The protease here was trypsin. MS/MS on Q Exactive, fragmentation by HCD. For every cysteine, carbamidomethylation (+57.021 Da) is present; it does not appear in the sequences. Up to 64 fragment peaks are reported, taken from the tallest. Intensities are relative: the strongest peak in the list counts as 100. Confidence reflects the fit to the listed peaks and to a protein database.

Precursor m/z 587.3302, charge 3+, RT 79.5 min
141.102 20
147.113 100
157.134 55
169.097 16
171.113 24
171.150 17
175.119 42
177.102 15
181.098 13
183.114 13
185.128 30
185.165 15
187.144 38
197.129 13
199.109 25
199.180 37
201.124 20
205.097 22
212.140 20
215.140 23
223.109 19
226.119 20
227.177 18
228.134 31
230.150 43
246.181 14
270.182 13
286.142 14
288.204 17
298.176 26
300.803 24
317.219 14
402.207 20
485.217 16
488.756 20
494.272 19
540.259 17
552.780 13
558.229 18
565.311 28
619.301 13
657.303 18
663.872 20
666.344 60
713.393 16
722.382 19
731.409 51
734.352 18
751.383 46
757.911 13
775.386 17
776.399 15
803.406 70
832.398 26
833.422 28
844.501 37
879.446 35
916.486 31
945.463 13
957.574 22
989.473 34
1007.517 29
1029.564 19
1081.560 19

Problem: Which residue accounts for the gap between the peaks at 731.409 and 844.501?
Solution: Gap of 113.092 observed, consistent with residue mass 113.084 for leucine or isoleucine (L/I).

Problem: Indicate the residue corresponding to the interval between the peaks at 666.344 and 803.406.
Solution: The step is 137.062; histidine (H) has residue mass 137.059 and matches it.

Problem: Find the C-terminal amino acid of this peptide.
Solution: K (lysine).

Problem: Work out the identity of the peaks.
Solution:
- 147.113: y1+
- 246.181: y2+
- 317.219: y3+
- 666.344: y6+
- 803.406: y7+
- 402.207: y7++
- 916.486: y8+
- 1029.564: y9+
- 663.872: y12++
- 205.097: b2+
- 731.409: b7+
- 844.501: b8+
- 957.574: b9+
- 722.382: b13++
- 757.911: b14++
- 713.393: b7-H2O+
- 177.102: a2+
- 298.176: int. PTV

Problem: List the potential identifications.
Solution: FGTKPTVILHGYEAVK 99%

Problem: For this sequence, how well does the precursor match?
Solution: The deviation from the calculated m/z of 587.3296 is +1.1 ppm.

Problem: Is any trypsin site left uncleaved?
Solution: None were missed.

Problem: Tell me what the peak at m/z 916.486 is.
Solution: What appears at m/z 916.486 is y8+, namely the last 8 residues (LHGYEAVK), charge 1+.